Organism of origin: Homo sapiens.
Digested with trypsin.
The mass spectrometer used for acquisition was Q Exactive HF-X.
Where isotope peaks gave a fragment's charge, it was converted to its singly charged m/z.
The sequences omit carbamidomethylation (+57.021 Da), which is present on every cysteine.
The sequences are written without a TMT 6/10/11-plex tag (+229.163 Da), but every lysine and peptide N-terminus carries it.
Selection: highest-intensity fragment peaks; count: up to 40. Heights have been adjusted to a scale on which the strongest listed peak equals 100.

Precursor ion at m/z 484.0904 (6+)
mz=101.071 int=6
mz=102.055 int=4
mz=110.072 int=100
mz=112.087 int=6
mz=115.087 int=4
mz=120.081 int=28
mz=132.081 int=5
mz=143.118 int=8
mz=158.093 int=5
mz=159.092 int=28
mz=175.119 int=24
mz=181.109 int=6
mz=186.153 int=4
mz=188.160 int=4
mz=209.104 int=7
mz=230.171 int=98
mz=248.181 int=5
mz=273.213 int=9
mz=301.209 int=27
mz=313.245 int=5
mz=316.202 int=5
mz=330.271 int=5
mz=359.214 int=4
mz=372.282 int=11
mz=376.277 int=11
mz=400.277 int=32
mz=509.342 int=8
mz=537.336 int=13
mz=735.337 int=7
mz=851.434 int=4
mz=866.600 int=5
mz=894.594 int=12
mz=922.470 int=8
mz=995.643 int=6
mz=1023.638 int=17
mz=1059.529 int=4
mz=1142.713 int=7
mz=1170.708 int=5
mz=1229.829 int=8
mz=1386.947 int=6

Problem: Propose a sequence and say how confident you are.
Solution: AVHKEFQQNNWHAVGCGFRR (99%)

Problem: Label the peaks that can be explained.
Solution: 175.119: y(1), 851.434: y(7), 922.470: y(8), 1059.529: y(9), 301.209: b(1), 400.277: b(2), 537.336: b(3), 894.594: b(4), 1023.638: b(5), 1170.708: b(6), 158.093: y(1)-NH3, 735.337: y(6)-NH3, 273.213: a(1), 372.282: a(2), 509.342: a(3), 866.600: a(4), 995.643: a(5), 1142.713: a(6), 181.109: int. HA-CO, 209.104: int. HA, 101.071: Q immonium, 102.055: E immonium, 110.072: H immonium, 112.087: R-NH3 immonium, 120.081: F immonium, 159.092: W immonium, 230.171: whole tag

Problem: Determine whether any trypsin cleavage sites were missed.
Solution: After K4 and R19; 2 in total.